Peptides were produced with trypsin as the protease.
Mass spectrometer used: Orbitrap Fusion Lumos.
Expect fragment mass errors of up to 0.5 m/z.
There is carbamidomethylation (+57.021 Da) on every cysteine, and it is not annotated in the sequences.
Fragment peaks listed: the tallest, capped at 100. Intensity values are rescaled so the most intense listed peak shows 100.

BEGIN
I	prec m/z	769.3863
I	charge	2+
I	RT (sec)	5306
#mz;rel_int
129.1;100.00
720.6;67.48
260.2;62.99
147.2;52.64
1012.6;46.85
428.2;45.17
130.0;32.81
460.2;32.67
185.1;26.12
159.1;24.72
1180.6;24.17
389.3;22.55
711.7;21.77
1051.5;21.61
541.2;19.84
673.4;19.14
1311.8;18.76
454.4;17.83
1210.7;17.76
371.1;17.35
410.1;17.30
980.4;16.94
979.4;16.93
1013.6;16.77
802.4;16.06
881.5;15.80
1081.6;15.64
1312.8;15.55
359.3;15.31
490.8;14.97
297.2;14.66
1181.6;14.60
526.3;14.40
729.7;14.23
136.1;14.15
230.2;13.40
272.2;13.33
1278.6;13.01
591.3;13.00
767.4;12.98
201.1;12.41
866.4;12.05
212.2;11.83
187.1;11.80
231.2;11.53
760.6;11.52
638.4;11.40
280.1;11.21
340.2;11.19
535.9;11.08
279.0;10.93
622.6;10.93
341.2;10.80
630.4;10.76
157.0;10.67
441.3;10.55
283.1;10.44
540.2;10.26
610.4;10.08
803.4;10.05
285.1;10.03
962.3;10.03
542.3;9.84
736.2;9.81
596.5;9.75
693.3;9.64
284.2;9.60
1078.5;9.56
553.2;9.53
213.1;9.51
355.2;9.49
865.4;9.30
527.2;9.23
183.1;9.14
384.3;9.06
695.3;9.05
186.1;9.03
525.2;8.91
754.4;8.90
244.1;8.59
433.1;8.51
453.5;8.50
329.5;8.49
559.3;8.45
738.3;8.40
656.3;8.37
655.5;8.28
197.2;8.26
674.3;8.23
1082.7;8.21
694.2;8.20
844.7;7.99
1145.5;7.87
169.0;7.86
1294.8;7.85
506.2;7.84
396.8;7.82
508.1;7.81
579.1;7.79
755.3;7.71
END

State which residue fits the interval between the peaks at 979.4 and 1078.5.
Gap 99.1: valine (V), residue mass 99.1.

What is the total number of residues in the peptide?
13 amino acid residues.

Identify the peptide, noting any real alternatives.
KTES(+79.97)PLENVAELK
Assignment confidence: 99%

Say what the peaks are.
147.2 is y1; 260.2 is y2; 389.3 is y3; 460.2 is y4; 559.3 is y5; 673.4 is y6; 802.4 is y7; 1012.6 is y9; 230.2 is b2; 359.3 is b3; 526.3 is b4; 865.4 is b7; 979.4 is b8; 1078.5 is b9; 1278.6 is b11; 129.1 is y1-H2O; 1081.6 is y10-H3PO4; 1210.7 is y11-H3PO4; 1311.8 is y12-H3PO4; 212.2 is b2-H2O; 428.2 is b4-H3PO4; 508.1 is b4-H2O; 638.4 is b6-H3PO4; 767.4 is b7-H3PO4; 881.5 is b8-H3PO4; 980.4 is b9-H3PO4; 1051.5 is b10-H3PO4; 1180.6 is b11-H3PO4; 720.6 is prec-H3PO4²⁺; 760.6 is prec-H2O²⁺; 674.3 is y6 isotope; 803.4 is y7 isotope; 1013.6 is y9 isotope; 1082.7 is y10-H3PO4 isotope; 1181.6 is b11-H3PO4 isotope; 1312.8 is y12-H3PO4 isotope

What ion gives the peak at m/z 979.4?
Peak m/z 979.4 -> b8: the first 8 residues (KTESPLEN), charge 1+.

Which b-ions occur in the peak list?
b2, b3, b4, b7, b8, b9 and b11.